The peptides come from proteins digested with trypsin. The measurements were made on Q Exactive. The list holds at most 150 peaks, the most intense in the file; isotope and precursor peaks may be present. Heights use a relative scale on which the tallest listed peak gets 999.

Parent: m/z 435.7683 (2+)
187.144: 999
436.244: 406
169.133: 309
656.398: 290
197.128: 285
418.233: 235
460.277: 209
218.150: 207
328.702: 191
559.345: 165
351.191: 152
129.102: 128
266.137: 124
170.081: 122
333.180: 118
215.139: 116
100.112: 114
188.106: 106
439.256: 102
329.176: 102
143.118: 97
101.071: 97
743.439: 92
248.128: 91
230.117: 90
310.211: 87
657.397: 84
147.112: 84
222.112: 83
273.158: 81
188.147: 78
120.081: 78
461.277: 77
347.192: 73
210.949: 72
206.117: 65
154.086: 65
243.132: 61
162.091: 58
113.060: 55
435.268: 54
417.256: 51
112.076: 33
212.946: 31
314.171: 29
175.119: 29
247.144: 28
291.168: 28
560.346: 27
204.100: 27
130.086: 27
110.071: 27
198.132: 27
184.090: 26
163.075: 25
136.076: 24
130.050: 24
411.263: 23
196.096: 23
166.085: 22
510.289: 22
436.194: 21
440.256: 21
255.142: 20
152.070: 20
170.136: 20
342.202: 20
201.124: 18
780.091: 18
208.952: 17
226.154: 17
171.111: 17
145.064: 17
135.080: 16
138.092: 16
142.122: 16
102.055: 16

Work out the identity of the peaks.
147.11 (y1 +K); 460.28 (y4 +DVV); 559.35 (y5 +V); 656.40 (y6 +P); 328.70 (y6++); 215.14 (b2 +LT); 411.26 (b4 +PV); 129.10 (y1-H2O); 130.09 (y1-NH3); 197.13 (b2-H2O); 187.14 (a2); 314.17 (int. VDV); 510.29 (int. PVDVV); 188.15 (a2 13C); 198.13 (b2-H2O 13C); 461.28 (y4 13C); 560.35 (y5 13C); 657.40 (y6 13C)

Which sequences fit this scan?
LTPVDVVK
Confidence in the match: fairly confident